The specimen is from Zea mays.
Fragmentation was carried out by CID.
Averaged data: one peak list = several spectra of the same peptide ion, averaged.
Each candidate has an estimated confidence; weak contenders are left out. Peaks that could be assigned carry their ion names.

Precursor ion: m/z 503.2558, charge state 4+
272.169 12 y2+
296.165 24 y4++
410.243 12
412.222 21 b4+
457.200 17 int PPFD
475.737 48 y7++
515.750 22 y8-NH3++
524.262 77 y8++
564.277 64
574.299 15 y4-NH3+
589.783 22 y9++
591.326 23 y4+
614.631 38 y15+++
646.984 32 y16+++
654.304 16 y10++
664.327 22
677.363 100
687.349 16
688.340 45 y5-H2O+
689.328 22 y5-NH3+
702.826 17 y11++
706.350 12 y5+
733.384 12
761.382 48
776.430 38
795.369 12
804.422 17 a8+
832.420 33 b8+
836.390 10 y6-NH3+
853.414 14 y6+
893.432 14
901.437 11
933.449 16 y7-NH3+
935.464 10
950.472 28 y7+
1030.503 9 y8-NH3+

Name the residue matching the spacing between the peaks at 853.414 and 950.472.
The spacing comes out at 97.058. That corresponds to proline (P), residue mass 97.053.

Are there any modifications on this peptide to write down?
No modifications to list.

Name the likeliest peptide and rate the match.
APSRPPPEMPPFDYRPR [0.99]

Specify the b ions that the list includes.
b4 and b8.